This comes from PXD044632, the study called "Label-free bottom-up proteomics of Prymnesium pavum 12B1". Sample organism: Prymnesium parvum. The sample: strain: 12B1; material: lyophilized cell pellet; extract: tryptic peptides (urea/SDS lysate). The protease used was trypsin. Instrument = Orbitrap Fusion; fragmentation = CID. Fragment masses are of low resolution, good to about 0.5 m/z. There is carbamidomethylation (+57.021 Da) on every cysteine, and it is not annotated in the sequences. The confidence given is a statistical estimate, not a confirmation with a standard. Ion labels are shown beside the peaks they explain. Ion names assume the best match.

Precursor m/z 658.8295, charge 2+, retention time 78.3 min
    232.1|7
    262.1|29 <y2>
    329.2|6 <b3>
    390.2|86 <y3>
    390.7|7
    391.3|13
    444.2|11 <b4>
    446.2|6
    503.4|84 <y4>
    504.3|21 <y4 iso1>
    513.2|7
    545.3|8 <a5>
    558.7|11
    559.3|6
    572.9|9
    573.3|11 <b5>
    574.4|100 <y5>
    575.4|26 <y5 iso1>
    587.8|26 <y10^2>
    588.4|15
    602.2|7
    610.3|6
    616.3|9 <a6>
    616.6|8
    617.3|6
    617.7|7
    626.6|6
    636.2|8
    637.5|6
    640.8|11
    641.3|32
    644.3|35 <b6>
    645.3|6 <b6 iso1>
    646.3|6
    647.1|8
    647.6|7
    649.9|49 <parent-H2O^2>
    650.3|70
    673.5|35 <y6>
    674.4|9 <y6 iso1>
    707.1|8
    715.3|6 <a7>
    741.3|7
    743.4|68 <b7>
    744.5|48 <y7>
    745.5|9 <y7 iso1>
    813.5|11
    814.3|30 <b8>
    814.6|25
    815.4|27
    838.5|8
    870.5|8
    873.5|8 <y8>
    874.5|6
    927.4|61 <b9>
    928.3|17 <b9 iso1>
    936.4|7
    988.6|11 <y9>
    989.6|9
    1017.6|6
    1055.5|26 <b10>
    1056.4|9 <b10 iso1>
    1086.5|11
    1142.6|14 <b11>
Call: AAWDEAVALQSR
Estimated probability: 99%
Modifications: none | Precursor mass error: -5.8 ppm | Backbone bonds with an ion: 10 of 11 | Species: Prymnesium parvum | Residues whose order the peaks leave open: none